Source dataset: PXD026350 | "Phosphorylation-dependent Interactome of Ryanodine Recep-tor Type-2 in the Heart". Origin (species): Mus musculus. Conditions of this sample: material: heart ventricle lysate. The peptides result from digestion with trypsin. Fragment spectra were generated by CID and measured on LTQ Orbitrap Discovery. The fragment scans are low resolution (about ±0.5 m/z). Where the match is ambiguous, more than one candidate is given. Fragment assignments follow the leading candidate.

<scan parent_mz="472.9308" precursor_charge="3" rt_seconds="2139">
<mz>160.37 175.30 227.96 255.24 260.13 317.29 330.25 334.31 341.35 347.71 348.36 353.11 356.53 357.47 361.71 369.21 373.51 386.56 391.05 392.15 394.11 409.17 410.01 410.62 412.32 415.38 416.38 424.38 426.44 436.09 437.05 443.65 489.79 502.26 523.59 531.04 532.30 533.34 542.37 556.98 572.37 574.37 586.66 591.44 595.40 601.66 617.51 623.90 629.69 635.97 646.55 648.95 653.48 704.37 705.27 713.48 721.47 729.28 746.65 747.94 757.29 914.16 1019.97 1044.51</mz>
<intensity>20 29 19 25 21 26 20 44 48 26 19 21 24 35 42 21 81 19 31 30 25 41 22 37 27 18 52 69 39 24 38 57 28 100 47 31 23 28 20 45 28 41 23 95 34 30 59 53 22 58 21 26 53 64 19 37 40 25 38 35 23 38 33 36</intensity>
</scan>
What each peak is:
175.30  y_1+
373.51  y_3+
502.26  y_4+
617.51  y_5+
704.37  y_6+
353.11  y_6++
409.17  y_7++
574.37  y_10++
623.90  y_11++
416.38  y_11+++
713.48  b_6+
357.47  b_6++
1044.51  b_9+
348.36  b_6-H2O++
572.37  b_10++ or a_5+
705.27  y_6+ iso1
Peptide: [+57.0215]-IVKDSLSDEVVR
ID confidence: 85%
Formula: C60H105N17O22 | Calculated monoisotopic mass: 1415.7620 Da | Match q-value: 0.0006 | From protein: Hydroxysteroid dehydrogenase-like protein 2 (Hsdl2, Q2TPA8) | Taxon: Mus musculus | Observed mass: 1415.771 Da | Residues the ladder does not order: K3-S5